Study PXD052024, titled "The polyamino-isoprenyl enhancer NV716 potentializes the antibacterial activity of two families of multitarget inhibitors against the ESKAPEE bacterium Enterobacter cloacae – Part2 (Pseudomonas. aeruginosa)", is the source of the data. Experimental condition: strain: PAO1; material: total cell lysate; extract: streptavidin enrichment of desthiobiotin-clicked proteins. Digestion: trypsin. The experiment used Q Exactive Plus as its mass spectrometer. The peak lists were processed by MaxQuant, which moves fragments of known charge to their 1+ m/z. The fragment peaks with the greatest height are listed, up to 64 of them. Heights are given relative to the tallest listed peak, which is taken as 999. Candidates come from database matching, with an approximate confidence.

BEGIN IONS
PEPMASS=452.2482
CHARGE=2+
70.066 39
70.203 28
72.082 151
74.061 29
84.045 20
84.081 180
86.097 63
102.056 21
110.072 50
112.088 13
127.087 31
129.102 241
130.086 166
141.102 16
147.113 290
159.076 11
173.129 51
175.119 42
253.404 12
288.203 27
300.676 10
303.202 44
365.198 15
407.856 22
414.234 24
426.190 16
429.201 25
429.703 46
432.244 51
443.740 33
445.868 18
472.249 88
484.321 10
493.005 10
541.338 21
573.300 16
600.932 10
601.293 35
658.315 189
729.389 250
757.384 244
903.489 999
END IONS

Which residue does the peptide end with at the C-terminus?
Lysine (K)

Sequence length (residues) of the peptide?
8 residues.

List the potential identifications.
1) SLRDEGVK (prob. 0.95)

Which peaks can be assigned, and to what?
{"72.082": "Imm-V", "84.045": "Imm-E-H2O", "84.081": "Imm-K-NH3", "86.097": "Imm-L/I", "102.056": "Imm-E", "112.088": "Imm-R-NH3", "129.102": "y1-H2O", "130.086": "y1-NH3", "147.113": "y1", "173.129": "a2", "303.202": "y3", "414.234": "y4-H2O", "432.244": "y4", "472.249": "b4", "573.300": "a5", "601.293": "b5", "658.315": "b6", "729.389": "a7", "757.384": "b7", "903.489": "parent"}

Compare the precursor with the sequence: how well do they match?
The error is -0.3 ppm relative to the theoretical m/z of 452.2483.

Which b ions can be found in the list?
b4, b5, b6 and b7.

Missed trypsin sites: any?
After R3; 1 in total.